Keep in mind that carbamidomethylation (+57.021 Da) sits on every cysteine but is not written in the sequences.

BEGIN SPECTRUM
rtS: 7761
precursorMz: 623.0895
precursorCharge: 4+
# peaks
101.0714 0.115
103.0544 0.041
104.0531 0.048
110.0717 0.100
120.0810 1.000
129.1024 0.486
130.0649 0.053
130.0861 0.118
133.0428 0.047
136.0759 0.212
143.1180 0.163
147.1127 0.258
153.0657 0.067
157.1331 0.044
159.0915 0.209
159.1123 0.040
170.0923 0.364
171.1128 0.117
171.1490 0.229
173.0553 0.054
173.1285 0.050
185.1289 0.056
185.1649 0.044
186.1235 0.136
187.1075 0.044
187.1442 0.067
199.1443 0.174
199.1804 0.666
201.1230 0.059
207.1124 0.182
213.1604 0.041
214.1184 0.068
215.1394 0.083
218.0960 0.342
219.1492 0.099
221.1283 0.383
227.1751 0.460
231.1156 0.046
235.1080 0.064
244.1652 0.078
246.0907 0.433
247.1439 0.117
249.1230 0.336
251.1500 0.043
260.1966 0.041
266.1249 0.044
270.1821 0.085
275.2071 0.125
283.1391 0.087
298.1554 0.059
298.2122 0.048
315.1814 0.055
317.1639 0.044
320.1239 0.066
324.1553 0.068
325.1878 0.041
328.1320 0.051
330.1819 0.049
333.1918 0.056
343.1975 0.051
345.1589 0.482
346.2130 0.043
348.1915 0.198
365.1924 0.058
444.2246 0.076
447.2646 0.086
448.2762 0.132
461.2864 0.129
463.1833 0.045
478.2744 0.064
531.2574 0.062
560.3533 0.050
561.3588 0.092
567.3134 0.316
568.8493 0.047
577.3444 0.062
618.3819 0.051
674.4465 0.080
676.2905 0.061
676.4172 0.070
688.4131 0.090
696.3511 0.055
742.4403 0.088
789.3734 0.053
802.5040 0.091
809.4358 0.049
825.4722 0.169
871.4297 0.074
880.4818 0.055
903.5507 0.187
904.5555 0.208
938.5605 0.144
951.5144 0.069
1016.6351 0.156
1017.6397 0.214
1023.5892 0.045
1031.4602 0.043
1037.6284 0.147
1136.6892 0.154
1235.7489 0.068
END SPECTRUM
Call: NMVVSFGDGVTFVVVLHQVWKK
Probability: 0.99
Error: -0.5 ppm; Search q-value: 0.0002
Ions assigned: 101.0714 immonium Q; 104.0531 immonium M; 110.0717 immonium H; 120.0810 immonium F; 129.1024 y1-H2O; 130.0861 y1-NH3; 147.1127 y1; 159.0915 immonium W; 218.0960 a2; 246.0907 b2; 275.2071 y2; 298.2122 internal VVV; 317.1639 a3; 320.1239 internal FGD; 328.1320 b3-NH3; 330.1819 internal MVV; 345.1589 b3; 346.2130 internal FVV; 348.1915 internal VTF; 365.1924 internal HQV; 444.2246 b4; 461.2864 y3; 478.2744 internal VLHQ; 531.2574 b5; 560.3533 y4; 568.8493 y9(2+); 618.3819 y10(2+); 688.4131 y5; 742.4403 y12(2+); 825.4722 y6; 938.5605 y7; 1037.6284 y8; 1136.6892 y9; 1235.7489 y10

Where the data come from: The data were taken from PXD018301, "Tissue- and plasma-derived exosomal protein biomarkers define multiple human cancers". Species listed for the study: Homo sapiens and Mus musculus. The sample: strain: Pan02 (pancreatic cancer cell line); material: exosomes from cell culture supernatant; extract: sequential ultracentrifugation, tryptic digest. The peptides result from digestion with trypsin. Peptides were fragmented with HCD.